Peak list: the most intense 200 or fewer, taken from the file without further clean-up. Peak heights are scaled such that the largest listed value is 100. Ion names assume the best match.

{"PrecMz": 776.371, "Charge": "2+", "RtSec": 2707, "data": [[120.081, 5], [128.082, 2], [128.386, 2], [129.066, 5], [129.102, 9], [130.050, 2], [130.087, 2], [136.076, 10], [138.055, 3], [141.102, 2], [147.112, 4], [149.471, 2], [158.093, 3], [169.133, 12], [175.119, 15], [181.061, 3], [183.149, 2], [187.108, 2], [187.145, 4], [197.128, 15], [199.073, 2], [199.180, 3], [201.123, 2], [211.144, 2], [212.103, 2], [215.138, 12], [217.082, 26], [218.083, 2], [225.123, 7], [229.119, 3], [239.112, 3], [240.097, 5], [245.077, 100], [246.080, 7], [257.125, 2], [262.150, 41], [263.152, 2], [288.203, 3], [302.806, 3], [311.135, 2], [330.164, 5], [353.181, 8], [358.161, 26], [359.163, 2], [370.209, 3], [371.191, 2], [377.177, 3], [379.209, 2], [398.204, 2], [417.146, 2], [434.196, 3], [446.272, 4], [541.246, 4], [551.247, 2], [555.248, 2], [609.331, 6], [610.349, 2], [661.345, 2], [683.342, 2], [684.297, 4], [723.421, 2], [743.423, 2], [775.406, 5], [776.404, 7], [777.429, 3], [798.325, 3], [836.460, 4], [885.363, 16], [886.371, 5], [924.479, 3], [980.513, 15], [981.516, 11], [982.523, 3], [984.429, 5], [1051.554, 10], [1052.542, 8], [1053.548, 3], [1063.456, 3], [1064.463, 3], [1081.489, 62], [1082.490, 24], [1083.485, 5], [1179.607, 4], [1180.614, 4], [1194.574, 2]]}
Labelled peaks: {"245.077": "b2", "1081.489": "y10", "262.150": "y2", "217.082": "a2", "358.161": "b3", "1082.490": "y10 isotope", "885.363": "y8", "197.128": "int. PV", "175.119": "y1", "169.133": "int. PV-CO", "136.076": "Y immonium", "246.080": "b2 isotope", "984.429": "y9", "886.371": "y8 isotope", "1083.485": "y10 2nd isotope", "330.164": "a3", "541.246": "y10^2", "684.297": "y6", "158.093": "y1-NH3", "798.325": "y7", "377.177": "y3", "434.196": "y4", "183.149": "int. LP-CO", "359.163": "b3 isotope", "1194.574": "y11", "211.144": "int. LP", "218.083": "a2 isotope", "263.152": "y2 isotope", "187.108": "int. VS", "398.204": "int. PVSN"}
Possible peptides:
#1 DELLPVSNSYGDSR | 0.99
Calculated mass: 1550.7213 Da
Matched intensity: 65%
Bond coverage: 11 of 13
Protein: Probable mannosyl-oligosaccharide alpha-1,2-mannosidase 1B (mns1B, Q4WRZ5)
Observed mass: 1550.727 Da
Residues the ladder does not order: D1-E2, S9-Y10

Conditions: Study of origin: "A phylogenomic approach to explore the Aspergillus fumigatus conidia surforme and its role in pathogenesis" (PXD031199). Sample details: material: conidial surface peptides (trypsin shaving); medium: potato dextrose agar. The protease here was trypsin. Acquisition instrument: Q Exactive HF.